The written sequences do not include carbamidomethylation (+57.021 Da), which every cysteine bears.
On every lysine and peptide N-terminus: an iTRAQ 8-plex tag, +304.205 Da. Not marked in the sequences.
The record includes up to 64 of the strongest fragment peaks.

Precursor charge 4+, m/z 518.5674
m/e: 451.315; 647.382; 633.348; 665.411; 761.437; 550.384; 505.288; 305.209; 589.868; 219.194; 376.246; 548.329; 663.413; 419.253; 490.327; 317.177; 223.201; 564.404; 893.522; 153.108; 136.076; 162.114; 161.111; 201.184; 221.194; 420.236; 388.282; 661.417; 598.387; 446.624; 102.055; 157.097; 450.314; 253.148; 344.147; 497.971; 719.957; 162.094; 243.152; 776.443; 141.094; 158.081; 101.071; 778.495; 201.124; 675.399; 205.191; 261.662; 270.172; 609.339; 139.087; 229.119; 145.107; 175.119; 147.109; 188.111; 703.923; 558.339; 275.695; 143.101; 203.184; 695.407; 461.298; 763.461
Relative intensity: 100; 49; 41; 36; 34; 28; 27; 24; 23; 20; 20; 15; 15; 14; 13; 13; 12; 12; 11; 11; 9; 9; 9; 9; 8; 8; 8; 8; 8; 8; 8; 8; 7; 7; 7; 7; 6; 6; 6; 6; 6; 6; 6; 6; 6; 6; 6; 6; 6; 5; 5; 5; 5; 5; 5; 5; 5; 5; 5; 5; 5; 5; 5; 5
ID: AEQLKDLDVK - very high
Chemical formula: C71[13C]21H159N22[15N]3O27 | Mass error: -2.3 ppm | Share of listed intensity explained: 61% | Protein match: RRM domain-containing protein (PTTT1_LOCUS53452, A0A8J9TZX2) | Protein positions: 136-145 | Taxon: Phaeodactylum tricornutum
Labelled peaks:
  451.315 y_1
  550.384 y_2
  275.695 y_2++
  665.411 y_3
  778.495 y_4
  893.522 y_5
  663.413 y_6++
  719.957 y_7++
  376.246 b_1
  505.288 b_2
  633.348 b_3
  589.868 b_5++
  647.382 b_6++
  703.923 b_7++
  761.437 b_8++
  695.407 b_7-NH3++
  201.124 int DL-CO
  229.119 int DL
  548.329 int KD
  661.417 int LKD
  776.443 int KDLD
  101.071 imm(Q)
  102.055 imm(E)
  305.209 intact tag

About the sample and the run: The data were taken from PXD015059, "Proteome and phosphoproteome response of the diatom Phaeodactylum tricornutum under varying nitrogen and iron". This one is from Phaeodactylum tricornutum. Sample details: material: cells. The proteins were cleaved with trypsin. Acquisition instrument: LTQ Orbitrap Velos.